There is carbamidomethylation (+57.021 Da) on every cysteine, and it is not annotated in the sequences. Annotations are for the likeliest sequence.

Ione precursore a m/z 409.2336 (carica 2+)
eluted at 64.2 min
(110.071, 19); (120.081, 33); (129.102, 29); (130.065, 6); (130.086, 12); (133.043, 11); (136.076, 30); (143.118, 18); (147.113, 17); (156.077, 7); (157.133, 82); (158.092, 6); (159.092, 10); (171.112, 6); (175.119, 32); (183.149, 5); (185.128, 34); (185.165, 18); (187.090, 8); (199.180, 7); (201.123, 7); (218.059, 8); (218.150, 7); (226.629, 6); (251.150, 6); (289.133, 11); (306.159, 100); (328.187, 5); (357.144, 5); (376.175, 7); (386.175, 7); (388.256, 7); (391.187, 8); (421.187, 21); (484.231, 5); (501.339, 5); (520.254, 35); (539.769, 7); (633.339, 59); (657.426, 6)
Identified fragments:
| m/z | ion |
|---|---|
| 157.133 | a2 |
| 158.092 | y1-NH3 |
| 175.119 | y1 |
| 185.128 | b2 |
| 289.133 | y2-NH3 |
| 306.159 | y2 |
| 328.187 | int(IVD) |
| 421.187 | y3 |
| 520.254 | y4 |
| 633.339 | y5 |
Interpretation: ALIVDMR
ID confidence: 0.99
Molecular formula: C35H64N10O10S
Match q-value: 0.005
Neutral mass: 816.453 Da
Cleavage: one end was not made by the enzyme
Stretches of unproven order: A1-L2

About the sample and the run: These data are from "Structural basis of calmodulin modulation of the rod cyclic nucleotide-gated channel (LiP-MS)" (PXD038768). The specimen is from Bos taurus. Sample conditions: material: rod outer segment membranes. Digest: trypsin. Mass spectrometer Orbitrap Exploris 480, fragmentation HCD.